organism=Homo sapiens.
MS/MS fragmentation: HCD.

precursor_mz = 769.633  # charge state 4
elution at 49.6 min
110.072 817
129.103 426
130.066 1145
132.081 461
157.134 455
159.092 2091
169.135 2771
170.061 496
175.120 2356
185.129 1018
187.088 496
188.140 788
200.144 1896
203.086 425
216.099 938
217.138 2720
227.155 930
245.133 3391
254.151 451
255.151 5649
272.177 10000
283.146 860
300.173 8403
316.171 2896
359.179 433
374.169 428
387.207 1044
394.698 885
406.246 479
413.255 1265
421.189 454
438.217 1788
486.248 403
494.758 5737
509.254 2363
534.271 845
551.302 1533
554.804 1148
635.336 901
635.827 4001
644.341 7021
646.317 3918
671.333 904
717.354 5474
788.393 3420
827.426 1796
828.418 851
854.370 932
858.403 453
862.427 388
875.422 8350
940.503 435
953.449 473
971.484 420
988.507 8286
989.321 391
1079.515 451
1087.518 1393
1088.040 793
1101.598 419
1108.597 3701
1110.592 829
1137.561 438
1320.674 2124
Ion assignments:
175.120  y1
421.189  y3
534.271  y4
671.333  y5
827.426  y7
940.503  y8
1108.597  y10
554.804  y10^2+
1320.674  y12
1087.518  y20^2+
245.133  b2
316.171  b3
217.138  a2
110.072  imm(H)
Top hit: IMALASSQVGEDSLSHQPDPAIGVHLMDR isolated at M+1 (more likely than not) / IMALASSQ[+0.9840]VGEDSLSHQPDPAIGVHLMDR (less likely)
Protein's organism: Homo sapiens
Observed mass: 3074.503 Da (M+1 peak)